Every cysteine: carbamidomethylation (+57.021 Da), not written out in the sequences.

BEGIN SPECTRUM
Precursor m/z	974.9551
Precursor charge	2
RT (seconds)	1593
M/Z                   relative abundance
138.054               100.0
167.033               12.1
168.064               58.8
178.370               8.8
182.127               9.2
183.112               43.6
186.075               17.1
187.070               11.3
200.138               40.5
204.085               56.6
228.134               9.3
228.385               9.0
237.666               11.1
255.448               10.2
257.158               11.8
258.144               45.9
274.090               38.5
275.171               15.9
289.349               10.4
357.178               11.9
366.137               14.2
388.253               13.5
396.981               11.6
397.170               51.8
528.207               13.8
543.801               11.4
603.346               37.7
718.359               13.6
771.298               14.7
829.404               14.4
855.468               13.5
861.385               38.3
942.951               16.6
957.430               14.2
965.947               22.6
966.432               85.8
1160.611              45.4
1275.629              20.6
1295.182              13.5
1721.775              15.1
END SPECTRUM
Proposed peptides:
- QVEGMEDWKQDSQLQK [99%]
Calculated monoisotopic mass: 1947.8996 Da; Precursor error: -2.0 ppm; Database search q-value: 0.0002; Protein match: Zinc-alpha-2-glycoprotein (AZGP1, P25311); Location: 76-91; Protein's organism: Homo sapiens; Measured neutral mass: 1947.896 Da
Annotated peaks: y2+ (275.171); y3+ (388.253); y5+ (603.346); y9+ (1160.611); y10+ (1275.629); y14+ (1721.775); y14++ (861.385); b2+ (228.134); b3+ (357.178); y2-H2O+ (257.158); y2-NH3+ (258.144); y7-NH3+ (829.404); b4-NH3+ (397.170); b5-NH3+ (528.207); b7-H2O+ (771.298); a2+ (200.138); parent-H2O++ (965.947); parent-NH3++ (966.432); internal EG (187.070)

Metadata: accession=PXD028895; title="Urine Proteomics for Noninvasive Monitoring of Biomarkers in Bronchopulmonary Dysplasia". Sample origin: Homo sapiens. The sample: material: urine; time: within 72 hours of birth; extract: MStern Blotting tryptic digest. Protease for the digest: trypsin. Fragmentation: HCD; instrument: Q Exactive.